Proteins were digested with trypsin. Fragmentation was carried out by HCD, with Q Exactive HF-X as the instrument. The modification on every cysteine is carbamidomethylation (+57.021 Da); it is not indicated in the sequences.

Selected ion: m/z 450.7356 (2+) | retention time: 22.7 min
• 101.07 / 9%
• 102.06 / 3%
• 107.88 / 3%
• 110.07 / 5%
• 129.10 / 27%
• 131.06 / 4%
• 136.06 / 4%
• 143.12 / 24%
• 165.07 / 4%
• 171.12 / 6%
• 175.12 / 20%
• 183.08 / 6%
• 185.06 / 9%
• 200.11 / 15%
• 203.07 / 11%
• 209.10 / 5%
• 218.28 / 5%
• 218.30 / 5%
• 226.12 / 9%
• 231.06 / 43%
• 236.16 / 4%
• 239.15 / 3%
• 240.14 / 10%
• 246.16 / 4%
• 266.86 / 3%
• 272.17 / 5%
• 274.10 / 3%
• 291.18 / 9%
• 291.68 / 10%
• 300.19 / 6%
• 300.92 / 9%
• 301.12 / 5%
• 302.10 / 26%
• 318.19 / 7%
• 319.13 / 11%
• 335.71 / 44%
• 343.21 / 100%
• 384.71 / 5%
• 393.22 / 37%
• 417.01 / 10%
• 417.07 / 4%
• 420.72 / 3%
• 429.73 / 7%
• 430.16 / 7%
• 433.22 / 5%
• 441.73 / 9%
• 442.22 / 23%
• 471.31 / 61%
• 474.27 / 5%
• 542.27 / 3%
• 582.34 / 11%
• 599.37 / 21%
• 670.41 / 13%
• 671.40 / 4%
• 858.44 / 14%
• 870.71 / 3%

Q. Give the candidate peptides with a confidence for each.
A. DDAQKPAR
Probability: 0.99

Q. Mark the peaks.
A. {"immonium Q": 101.07, "y1": 175.12, "int(AQ)": 200.11, "a2": 203.07, "b2": 231.06, "y4^2": 236.16, "y2": 246.16, "a3": 274.10, "y5-NH3^2": 291.68, "y5^2": 300.19, "b3": 302.10, "y6^2": 335.71, "y3": 343.21, "y7-NH3^2": 384.71, "y7^2": 393.22, "b4": 430.16, "precursor-H2O^2": 441.73, "precursor-NH3^2": 442.22, "y4": 471.31, "y5-NH3": 582.34, "y5": 599.37, "y6": 670.41}